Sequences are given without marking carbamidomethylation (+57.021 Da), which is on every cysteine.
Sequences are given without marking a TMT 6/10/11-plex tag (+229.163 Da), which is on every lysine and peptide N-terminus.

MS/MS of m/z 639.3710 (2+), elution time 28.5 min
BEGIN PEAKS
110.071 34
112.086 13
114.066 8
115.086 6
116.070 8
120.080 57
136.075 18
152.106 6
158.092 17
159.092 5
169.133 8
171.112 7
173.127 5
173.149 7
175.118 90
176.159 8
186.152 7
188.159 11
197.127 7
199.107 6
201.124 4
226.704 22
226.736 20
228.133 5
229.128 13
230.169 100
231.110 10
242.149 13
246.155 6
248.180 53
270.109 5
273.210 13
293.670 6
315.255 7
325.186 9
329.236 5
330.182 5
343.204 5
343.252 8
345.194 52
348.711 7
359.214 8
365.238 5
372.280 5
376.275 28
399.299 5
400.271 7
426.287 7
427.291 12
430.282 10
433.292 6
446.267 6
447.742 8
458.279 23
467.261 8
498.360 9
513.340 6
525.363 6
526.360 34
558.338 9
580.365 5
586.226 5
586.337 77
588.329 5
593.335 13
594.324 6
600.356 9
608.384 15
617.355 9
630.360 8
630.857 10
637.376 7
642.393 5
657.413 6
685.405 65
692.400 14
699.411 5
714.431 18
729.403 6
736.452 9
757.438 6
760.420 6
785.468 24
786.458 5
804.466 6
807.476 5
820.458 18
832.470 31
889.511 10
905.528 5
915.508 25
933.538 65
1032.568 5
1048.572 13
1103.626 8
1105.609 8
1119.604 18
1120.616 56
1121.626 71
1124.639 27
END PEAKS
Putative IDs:
1) DLQVFTVAR | 99%
Calculated monoisotopic mass: 1276.7342 Da | Explained intensity: 43% | Cleavages seen: 7 of 8 | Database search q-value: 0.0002 | Neutral mass: 1276.727 Da | Order taken from the database: T6-V7
Peak identities:
- 112.086: imm R-NH3
- 120.080: imm F
- 158.092: y1-NH3
- 159.092: y1-NH3 13C
- 175.118: y1
- 229.128: y2-NH3
- 230.169: tag ion
- 246.155: y2
- 345.194: b1
- 430.282: a2
- 446.267: y4
- 458.279: b2
- 558.338: a3
- 586.337: b3
- 593.335: y5
- 630.360: precursor-H2O++
- 630.857: precursor-NH3++
- 657.413: a4
- 685.405: b4
- 692.400: y6
- 804.466: a5
- 820.458: y7
- 832.470: b5
- 915.508: b6-H2O
- 1032.568: b7
- 1103.626: b8

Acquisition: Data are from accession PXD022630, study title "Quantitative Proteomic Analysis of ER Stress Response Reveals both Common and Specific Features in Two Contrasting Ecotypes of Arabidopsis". In terms of species, the sample is from Arabidopsis thaliana. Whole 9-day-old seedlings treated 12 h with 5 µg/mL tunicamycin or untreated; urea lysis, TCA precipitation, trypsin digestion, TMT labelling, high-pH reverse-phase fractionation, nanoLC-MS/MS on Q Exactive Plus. Experimental condition: material: whole seedlings. The protease here was trypsin. The peptide ions were fragmented by HCD.